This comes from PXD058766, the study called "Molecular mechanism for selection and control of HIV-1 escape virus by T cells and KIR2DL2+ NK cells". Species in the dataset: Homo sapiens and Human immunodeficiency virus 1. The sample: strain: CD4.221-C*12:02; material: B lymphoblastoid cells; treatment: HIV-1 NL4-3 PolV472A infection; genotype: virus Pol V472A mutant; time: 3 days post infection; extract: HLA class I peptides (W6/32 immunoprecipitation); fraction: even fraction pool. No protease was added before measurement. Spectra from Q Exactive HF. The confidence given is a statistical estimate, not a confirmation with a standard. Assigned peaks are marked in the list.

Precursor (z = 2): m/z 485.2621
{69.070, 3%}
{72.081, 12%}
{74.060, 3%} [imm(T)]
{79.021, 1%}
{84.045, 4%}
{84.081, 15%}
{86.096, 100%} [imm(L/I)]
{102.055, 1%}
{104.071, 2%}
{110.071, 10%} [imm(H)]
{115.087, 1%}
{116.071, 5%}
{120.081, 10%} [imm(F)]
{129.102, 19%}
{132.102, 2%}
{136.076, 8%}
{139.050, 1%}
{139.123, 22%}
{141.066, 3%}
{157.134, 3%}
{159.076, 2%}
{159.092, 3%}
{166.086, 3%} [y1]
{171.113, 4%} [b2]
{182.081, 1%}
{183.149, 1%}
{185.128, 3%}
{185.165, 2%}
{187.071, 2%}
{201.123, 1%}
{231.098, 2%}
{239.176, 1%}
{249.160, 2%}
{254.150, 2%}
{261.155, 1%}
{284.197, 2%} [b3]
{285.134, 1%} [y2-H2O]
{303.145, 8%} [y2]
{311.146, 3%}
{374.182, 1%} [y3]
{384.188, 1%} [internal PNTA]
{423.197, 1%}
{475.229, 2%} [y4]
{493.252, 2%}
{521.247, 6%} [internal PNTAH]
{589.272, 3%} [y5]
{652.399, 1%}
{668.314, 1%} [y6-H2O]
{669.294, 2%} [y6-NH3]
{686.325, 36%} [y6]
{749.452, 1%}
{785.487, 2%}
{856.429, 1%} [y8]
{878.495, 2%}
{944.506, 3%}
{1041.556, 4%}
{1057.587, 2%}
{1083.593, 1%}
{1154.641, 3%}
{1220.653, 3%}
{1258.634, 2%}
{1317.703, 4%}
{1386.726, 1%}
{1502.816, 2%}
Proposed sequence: LGIPNTAHF, 0.99
Chemical formula: C45H68N12O12 | Error: +1.7 ppm | Backbone bonds with an ion: 8 of 8 | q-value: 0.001 | Organism: Homo sapiens | Measured neutral mass: 968.510 Da